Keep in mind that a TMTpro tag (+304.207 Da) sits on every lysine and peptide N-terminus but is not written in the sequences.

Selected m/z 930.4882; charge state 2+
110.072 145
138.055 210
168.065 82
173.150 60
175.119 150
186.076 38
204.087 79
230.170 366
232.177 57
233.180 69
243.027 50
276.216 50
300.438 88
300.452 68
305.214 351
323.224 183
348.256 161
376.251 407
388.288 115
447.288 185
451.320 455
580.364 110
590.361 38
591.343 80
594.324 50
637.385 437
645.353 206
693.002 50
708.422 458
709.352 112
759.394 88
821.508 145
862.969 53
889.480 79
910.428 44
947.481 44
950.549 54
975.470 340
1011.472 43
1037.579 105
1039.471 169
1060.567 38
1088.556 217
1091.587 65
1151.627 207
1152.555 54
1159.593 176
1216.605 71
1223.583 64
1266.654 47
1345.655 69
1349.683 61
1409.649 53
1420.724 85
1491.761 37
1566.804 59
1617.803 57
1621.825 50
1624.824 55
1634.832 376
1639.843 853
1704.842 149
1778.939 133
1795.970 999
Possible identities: {"AAM(ox)DNSEIAGEK": "99%"}
Modified residues: oxidation on M3
Chemical formula: C65[13C]14H132N16[15N]4O28S
Calculated monoisotopic mass: 1858.9592 Da
Taxon: Homo sapiens
Neutral mass: 1858.962 Da
Residues whose order the peaks leave open: none
Explained peaks: {"y1": 451.320, "y2": 580.364, "y3": 637.385, "y4": 708.422, "y5": 821.508, "y6": 950.549, "y7": 1037.579, "y8": 1151.627, "y9": 1266.654, "b1": 376.251, "b2": 447.288, "b3": 594.324, "b4": 709.352, "b6": 910.428, "b7": 1039.471, "b8": 1152.555, "b9": 1223.583, "b11": 1409.649, "y10-64": 1349.683, "y11-64": 1420.724, "b4-64": 645.353, "b5-64": 759.394, "b7-64": 975.470, "b8-64": 1088.556, "b9-64": 1159.593, "b11-64": 1345.655, "a1": 348.256, "a7": 1011.472, "tag ion": 305.214}

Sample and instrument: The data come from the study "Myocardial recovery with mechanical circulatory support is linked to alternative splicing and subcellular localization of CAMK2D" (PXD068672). This one is from Homo sapiens. Conditions of this sample: material: left ventricular myocardium. The proteins underwent trypsin digestion. Note that the instrument was Q Exactive HF-X. Processing: isotope clusters collapsed and converted to charge 1; other peaks left as measured.